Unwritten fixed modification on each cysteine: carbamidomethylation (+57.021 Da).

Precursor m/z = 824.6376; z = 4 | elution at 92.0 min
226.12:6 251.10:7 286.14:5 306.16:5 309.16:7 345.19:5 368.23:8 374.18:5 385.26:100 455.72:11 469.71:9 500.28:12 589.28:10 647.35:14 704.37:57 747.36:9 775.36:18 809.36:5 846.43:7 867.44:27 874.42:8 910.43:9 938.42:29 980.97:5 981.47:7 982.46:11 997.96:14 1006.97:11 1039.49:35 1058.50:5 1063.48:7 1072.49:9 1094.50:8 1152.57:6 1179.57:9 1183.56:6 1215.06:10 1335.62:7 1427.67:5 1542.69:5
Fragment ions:
226.12 → internal PGA
286.14 → b5-H2O++
306.16 → internal PAH
345.19 → b3
368.23 → y3-NH3
385.26 → y3
469.71 → b7++
500.28 → y4
589.28 → b5
647.35 → y5
704.37 → y6
747.36 → a6
775.36 → b6
867.44 → y7
874.42 → b7-CH4SO
910.43 → a7
938.42 → b7
980.97 → y18++
981.47 → y18++ isotope
982.46 → y8
997.96 → b19-H2O++
1006.97 → b19++
1039.49 → y9
1058.50 → y20-NH3++
1063.48 → b20-H2O++
1072.49 → b20++
1152.57 → y10
1179.57 → y23++
1215.06 → b23++
1335.62 → b12
1427.67 → y13
1542.69 → y14
Suggested sequence: STRPM(+15.99)WYPGATAPAHLDGSMLGDYGFDPLR (probable, 90%) / STRP(+15.99)MWYPGATAPAHLDGSMLGDYGFDPLR (unlikely, 5%)
Modifications: oxidation on M5
Share of listed intensity explained: 90%
Bond coverage: 16 of 29
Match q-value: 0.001
Taxon: Chlamydomonas reinhardtii

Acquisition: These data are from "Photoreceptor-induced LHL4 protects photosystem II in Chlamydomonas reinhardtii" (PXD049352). The sample material stems from Chlamydomonas reinhardtii. Protein cleavage by trypsin. The mass spectrometer used for acquisition was Orbitrap Exploris 480.